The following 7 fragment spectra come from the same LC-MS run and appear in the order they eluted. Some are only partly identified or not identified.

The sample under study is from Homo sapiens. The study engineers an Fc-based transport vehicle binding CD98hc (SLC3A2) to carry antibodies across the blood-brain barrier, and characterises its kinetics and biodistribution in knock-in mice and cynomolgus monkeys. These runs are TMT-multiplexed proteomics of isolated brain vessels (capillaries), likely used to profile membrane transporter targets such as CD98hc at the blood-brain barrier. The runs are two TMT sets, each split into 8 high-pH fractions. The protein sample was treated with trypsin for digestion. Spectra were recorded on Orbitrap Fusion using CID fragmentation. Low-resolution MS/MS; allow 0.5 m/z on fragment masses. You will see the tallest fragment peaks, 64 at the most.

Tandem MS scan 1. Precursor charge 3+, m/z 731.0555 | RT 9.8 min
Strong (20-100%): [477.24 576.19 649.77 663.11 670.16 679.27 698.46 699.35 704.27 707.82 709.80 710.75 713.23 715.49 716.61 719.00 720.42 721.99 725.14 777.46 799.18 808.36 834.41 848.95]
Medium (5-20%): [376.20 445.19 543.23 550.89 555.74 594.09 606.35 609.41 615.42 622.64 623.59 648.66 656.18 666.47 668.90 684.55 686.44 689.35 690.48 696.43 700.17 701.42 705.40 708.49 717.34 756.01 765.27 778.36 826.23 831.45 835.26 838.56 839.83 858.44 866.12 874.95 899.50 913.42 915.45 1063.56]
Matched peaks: 376.20 y1 +K(tmt); 477.24 y2 +T; 576.19 y3 +V; 720.42 y5 +GS; 777.46 y6 +G; 834.41 y7 +G; 1063.56 y9 +TQ; 689.35 b5; 913.42 b7 +HS; 615.42 b10(2+) +SQT; 679.27 b11(2+) +Q; 707.82 b12(2+) +G; 765.27 b14(2+) +GG; 756.01 b14-H2O(2+); 848.95 b16-H2O(2+); 899.50 b17-H2O(2+); 808.36 b15(2+) or b6-H2O; 725.14 prec-H2O(3+); 778.36 y6 isotope; 835.26 y7 isotope
Suggested sequence: (tmt)-GR(cit)ASSHSSQTQGGGSVTK(tmt)
Certainty: 0.75
Alternatives: (tmt)-GRASSHSSQ(deam)TQGGGSVTK(tmt), probability 0.05; other, probability 0.20
Same sequence; the site is what is uncertain.
Taxon: Homo sapiens | Observed mass: 2190.145 Da

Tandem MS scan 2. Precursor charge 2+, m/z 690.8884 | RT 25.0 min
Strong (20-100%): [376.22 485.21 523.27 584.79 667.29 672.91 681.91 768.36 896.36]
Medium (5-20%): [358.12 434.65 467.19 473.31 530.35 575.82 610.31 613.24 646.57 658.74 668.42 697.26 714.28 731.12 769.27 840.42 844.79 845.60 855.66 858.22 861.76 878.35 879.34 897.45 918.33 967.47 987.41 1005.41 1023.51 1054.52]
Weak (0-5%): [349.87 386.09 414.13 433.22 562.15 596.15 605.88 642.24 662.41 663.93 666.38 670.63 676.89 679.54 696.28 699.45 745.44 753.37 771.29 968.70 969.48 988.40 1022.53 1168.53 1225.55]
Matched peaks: 376.22 y1 +K(tmt); 523.27 y2 +F; 610.31 y3 +S; 667.29 y4 +G; 768.36 y5 +T; 896.36 y6 +Q; 967.47 y7 +A; 1054.52 y8 +S; 1168.53 y9 +N; 584.79 y9(2+); 414.13 b4; 485.21 b5 +A; 613.24 b6 +Q; 714.28 b7 +T; 771.29 b8 +G; 858.22 b9 +S; 1005.41 b10 +F; 358.12 y1-H2O; 878.35 y6-H2O; 575.82 y9-H2O(2+); 467.19 b5-H2O; 596.15 b6-NH3; 696.28 b7-H2O; 697.26 b7-NH3; 753.37 b8-H2O; 840.42 b9-H2O; 987.41 b10-H2O; 386.09 a4; 681.91 prec-H2O(2+); 668.42 y4 isotope; 769.27 y5 isotope; 897.45 y6 isotope
Suggested sequence: IVNSAQTGSFK(tmt)
Certainty: 0.99
PTMs: a TMT 6/10/11-plex tag on K11 | Explained intensity: 72% | Taxon: Homo sapiens | Observed mass: 1379.762 Da

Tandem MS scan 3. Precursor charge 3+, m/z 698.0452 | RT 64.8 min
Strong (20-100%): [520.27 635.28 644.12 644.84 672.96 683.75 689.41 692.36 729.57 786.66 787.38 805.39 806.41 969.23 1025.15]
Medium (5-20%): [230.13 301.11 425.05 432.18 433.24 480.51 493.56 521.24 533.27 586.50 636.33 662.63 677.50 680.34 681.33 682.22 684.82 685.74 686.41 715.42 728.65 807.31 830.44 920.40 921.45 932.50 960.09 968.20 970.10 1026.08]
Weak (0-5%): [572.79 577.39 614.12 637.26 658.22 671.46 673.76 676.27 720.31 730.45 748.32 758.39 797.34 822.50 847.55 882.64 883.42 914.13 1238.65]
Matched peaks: 433.24 y2 +GK(tmt); 520.27 y3 +S; 635.28 y4 +D; 748.32 y5 +L; 805.39 y6 +G; 920.40 y7 +D; 586.50 b8(2+); 644.12 b9(2+) +D; 786.66 b12(2+) +GLD; 644.84 y10-H2O(2+); 680.34 b4-H2O; 681.33 b4-NH3; 787.38 y13-H2O(2+) or y6-H2O
Suggested sequence: (tmt)-NRPTSISWDGLDSGK(tmt) as its M+1 isotope
Certainty: 0.35
Alternatives: (tmt)-N(deam)RPTSISWDGLDSGK(tmt), probability 0.20; other, probability 0.45
Either deamidation, or the instrument picked a heavier isotope.
Observed mass: 2091.114 Da (M+1 peak)

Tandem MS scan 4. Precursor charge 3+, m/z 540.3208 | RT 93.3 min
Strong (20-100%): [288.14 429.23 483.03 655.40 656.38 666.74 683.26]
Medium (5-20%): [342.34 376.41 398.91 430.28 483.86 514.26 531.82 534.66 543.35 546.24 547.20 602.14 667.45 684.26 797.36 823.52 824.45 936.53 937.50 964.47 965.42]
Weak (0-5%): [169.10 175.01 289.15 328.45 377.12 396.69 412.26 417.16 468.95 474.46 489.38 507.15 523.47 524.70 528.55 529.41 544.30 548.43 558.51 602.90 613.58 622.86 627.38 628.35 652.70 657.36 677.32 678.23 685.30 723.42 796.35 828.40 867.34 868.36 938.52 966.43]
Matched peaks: 288.14 y2 +LR; 417.16 y3 +Q(deam); 546.24 y4 +E; 683.26 y5 +H; 342.34 y5(2+); 796.35 y6 +I; 398.91 y6(2+); 867.34 y7 +A; 964.47 y8 +P; 483.03 y8(2+); 429.23 b3 +(tmt)-AGA; 655.40 b5 +LL; 823.52 b7 +PA; 936.53 b8 +I; 468.95 b8(2+); 666.74 b11(2+) +HEQ(deam); 514.26 a4; 534.66 prec-H2O(3+); 430.28 b3 isotope
Suggested sequence: (tmt)-AGALLPAIHEQ(deam)LR
Certainty: 0.98
PTMs: a TMT 6/10/11-plex tag on the N-terminus and deamidation on Q11 | Explained intensity: 61% | Taxon: Homo sapiens | Observed mass: 1617.941 Da

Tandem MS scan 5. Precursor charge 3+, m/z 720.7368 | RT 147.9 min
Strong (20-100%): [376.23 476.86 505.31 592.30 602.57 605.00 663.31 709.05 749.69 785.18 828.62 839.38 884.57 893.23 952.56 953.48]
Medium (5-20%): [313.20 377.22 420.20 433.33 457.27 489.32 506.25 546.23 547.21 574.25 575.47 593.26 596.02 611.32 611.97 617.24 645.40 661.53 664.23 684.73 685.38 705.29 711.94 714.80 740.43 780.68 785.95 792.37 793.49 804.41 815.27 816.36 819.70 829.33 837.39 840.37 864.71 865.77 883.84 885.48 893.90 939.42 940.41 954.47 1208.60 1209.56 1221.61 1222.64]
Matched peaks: 376.23 y1 +K(tmt); 505.31 y2 +E; 592.30 y3 +S; 663.31 y4 +A; 792.37 y5 +E; 939.42 y6 +F; 1208.60 y9 +PTA; 605.00 y9(2+); 661.53 y10(2+) +L; 804.41 y13(2+) +GEV; 457.27 b2 +(tmt)-LN; 839.38 b6; 952.56 b7 +L; 476.86 b7(2+); 1221.61 b10 +PTA; 685.38 b11(2+) +F; 749.69 b12(2+) +E; 785.18 b13(2+) +A; 828.62 b14(2+) +S; 893.23 b15(2+) +E; 645.40 y4-H2O; 602.57 b10-H2O(2+); 611.32 b4 or b10(2+); 740.43 b5 or b12-H2O(2+); 714.80 prec-H2O(3+); 377.22 y1 isotope; 506.25 y2 isotope; 593.26 y3 isotope; 664.23 y4 isotope; 840.37 b6 isotope; 953.48 b7 isotope
Suggested sequence: (tmt)-LNPGEVLPTAFEASEK(tmt)
Certainty: 0.99
PTMs: a TMT 6/10/11-plex tag on the N-terminus and a TMT 6/10/11-plex tag on K16 | Explained intensity: 68% | Taxon: Homo sapiens | Observed mass: 2159.189 Da | Termini: one end was not made by the enzyme

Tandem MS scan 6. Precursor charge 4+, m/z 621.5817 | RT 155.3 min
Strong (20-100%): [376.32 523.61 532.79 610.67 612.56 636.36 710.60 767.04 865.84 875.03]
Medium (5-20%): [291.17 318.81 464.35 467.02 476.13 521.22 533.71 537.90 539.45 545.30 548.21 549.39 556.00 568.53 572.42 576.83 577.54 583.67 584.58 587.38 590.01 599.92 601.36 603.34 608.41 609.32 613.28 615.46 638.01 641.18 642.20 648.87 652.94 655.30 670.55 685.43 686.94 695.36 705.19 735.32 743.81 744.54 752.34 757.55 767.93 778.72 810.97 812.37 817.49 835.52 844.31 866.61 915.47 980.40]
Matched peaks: 376.32 y1 +K(tmt); 464.35 y5(2+); 537.90 y6(2+) +F; 587.38 y7(2+) +V; 652.94 y8(2+) +M; 710.60 y9(2+) +D; 767.04 y10(2+) +L; 817.49 y11(2+) +T; 875.03 y12(2+) +D; 521.22 b2 +K(tmt)Y; 636.36 b3 +D; 318.81 b3(2+); 735.32 b4 +V; 532.79 b7(2+) +DTL; 835.52 b12(2+); 608.41 a3; 545.30 y2-NH3 or y11(3+)
Suggested sequence: K(tmt)YDVDTLDMVFLDHWK(tmt)
Certainty: 0.99
PTMs: a TMT 6/10/11-plex tag on K1 and a TMT 6/10/11-plex tag on K16 | Explained intensity: 42% | Taxon: Homo sapiens | Observed mass: 2482.298 Da

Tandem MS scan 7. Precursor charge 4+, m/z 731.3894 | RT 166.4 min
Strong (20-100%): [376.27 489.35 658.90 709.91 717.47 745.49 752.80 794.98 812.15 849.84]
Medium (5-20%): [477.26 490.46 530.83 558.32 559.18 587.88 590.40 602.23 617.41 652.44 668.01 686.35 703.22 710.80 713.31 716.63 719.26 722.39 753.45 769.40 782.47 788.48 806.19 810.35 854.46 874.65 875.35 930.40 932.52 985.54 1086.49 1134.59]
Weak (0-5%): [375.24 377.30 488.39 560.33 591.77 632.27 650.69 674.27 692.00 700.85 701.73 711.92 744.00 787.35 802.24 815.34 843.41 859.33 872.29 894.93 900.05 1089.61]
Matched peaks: 376.27 y1 +K(tmt); 489.35 y2 +L; 617.41 y4 +GA; 745.49 y5 +Q; 530.83 y8(2+) +PFA; 587.88 y9(2+) +N; 652.44 y10(2+) +E; 709.91 y11(2+) +D; 794.98 y13(2+) +VA; 894.93 y15(2+) +SL; 1134.59 b10; 668.01 b12(2+) +SL; 717.47 b13(2+) +V; 752.80 b14(2+) +A; 810.35 b15(2+) +D; 1089.61 b20(2+); 658.90 b12-H2O(2+); 377.30 y1 isotope; 490.46 y2 isotope
Suggested sequence: (tmt)-VSN(deam)GAGTMSVSLVADENPFAQGALK(tmt)
Certainty: 0.55
Alternatives: other, probability 0.45
Observed mass: 2921.528 Da